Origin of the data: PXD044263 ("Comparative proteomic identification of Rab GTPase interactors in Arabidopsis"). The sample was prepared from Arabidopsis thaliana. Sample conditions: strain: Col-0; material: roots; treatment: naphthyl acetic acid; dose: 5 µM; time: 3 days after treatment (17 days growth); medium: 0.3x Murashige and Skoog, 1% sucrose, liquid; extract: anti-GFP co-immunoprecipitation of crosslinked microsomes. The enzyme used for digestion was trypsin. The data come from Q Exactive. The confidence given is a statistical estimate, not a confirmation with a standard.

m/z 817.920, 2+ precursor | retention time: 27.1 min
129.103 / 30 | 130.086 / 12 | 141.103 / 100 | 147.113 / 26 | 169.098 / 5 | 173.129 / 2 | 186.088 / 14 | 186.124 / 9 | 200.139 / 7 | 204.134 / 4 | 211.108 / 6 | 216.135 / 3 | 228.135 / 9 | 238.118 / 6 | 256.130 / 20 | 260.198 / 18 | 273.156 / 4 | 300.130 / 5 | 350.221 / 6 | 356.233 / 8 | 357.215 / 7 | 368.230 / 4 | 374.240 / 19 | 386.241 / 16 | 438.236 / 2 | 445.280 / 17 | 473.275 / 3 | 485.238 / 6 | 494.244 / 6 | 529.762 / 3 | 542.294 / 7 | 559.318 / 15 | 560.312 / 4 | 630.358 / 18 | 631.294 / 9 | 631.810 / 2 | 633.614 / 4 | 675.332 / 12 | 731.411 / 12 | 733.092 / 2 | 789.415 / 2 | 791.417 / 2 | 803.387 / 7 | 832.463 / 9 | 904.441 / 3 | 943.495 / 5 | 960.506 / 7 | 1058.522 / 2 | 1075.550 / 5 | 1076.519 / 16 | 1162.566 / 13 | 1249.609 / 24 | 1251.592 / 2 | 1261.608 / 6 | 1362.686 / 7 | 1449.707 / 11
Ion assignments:
* 147.113 = y1
* 260.198 = y2
* 374.240 = y3
* 445.280 = y4
* 559.318 = y5
* 630.358 = y6
* 731.411 = y7
* 832.463 = y8
* 960.506 = y9
* 1075.550 = y10
* 1162.566 = y11
* 1249.609 = y12
* 1362.686 = y13
* 1449.707 = y14
* 186.124 = b1
* 273.156 = b2
* 386.241 = b3
* 473.275 = b4
* 560.312 = b5
* 675.332 = b6
* 803.387 = b7
* 904.441 = b8
* 1076.519 = b10
* 1261.608 = b12
* 631.294 = b12^2
* 129.103 = y1-18
* 130.086 = y1-17
* 356.233 = y3-18
* 357.215 = y3-17
* 943.495 = y9-17
* 256.130 = b2-17
* 368.230 = b3-18
* 542.294 = b5-18
* 494.244 = b9-18^2
* 1058.522 = b10-18
* 529.762 = b10-18^2
* 186.088 = internal AN
* 200.139 = internal NI-28
* 228.135 = internal NI
* 300.130 = internal NAN
Putative peptide: [Carbamidomethyl]-KSISSDQTTANANIK
Reliability: moderate
Other candidates: K[Carbamidomethyl]SISSDQTTANANIK [very weak]